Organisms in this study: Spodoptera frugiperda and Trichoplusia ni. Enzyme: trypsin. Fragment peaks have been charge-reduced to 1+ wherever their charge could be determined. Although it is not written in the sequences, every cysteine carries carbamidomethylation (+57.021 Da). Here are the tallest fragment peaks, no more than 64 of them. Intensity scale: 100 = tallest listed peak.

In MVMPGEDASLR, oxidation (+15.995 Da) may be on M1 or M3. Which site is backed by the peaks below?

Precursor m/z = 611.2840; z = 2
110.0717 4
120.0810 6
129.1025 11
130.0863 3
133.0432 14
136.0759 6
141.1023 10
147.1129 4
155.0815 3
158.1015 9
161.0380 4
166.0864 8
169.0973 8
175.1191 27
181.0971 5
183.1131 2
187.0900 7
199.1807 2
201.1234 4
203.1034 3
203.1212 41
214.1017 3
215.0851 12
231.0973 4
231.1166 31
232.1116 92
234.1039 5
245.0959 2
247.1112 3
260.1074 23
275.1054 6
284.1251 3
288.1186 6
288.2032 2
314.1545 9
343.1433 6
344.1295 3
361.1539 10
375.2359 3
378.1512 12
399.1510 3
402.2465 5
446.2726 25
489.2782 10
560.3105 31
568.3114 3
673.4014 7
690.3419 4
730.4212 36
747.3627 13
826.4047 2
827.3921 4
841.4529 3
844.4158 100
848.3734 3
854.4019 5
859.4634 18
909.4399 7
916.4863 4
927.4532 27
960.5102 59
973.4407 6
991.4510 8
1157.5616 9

The peptide is MVM[Oxidation]PGEDASLR; the site is M3. Ion evidence (b2 at 231.1166 and y9 at 991.4510) fits M3, not M1.

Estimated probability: 99%
Explained peaks:
844.42 y8
203.12 a2
231.12 b2
175.12 y1
927.45 y9-CH4SO
446.27 y4
747.36 y7
378.15 b3
314.15 b3-CH4SO
991.45 y9
973.44 y9-H2O
690.34 y6
827.39 y8-NH3
284.13 PGE internal
399.15 PGED internal
375.24 y3
826.40 y8-H2O
288.20 y2